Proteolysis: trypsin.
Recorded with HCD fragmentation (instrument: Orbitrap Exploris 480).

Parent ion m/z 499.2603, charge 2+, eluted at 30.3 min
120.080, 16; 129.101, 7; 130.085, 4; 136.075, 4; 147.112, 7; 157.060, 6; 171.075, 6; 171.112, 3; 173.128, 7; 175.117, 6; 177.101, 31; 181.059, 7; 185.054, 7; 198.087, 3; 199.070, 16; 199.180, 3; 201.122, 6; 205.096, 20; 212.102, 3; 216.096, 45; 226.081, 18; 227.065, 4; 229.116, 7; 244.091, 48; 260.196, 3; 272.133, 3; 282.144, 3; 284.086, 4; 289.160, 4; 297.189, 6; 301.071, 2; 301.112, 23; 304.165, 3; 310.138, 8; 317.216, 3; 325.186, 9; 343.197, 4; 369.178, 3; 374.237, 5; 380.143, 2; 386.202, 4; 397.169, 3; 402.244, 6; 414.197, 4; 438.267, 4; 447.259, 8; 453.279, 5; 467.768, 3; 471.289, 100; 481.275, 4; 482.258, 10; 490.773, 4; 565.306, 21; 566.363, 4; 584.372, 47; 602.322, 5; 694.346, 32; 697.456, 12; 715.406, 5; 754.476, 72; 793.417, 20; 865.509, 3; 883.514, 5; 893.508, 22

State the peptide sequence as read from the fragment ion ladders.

Given a precursor m/z of 499.2603 and a charge of 2+, the neutral mass equals 996.506 Da.

y ions read from the C-terminal end; the starting point is water plus a proton (19.018):
y1 175.117: +156.099 = R
y2 289.160: +114.043 = N
y3 402.244: +113.084 = L/I
y4 565.306: +163.062 = Y
y5 694.346: +129.040 = E
y6 793.417: +99.071 = V
Last y ion to whole peptide (MH+): 204.10 = a gap that could be F + G

In the b series, reading runs from the N-terminus and begins at a proton (1.007):
b2 205.096: +204.089 = a gap that could be F + G
b3 304.165: +99.069 = V

Putting the steps together: <204.089>VEYLNR. This is not a full sequence. L = Leu or Ile.

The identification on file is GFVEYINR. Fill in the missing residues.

204.089: GF, 204.090 by calculation
Its calculated mass is 996.503 Da, and the precursor gives 996.506.

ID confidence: 99%
Identified fragments: y_5 (694.346), a_2 (177.101), y_4 (565.306), y_6 (793.417), b_2 (205.096), F immonium (120.080), y_3 (402.244), y_1 (175.117), Y immonium (136.075), y_2 (289.160), b_3 (304.165), y_2-NH3 (272.133)
Probably mixed in: NEGILPGGLK/2 at m/z 499.29, with y_1 (147.112), b_2 (244.091), y_2 (260.196), b_3 (301.112), y_3 (317.216), y_4 (374.237), b_4 (414.197), y_5 (471.289), y_6 (584.372), y_7 (697.456), y_8 (754.476), y_9 (883.514)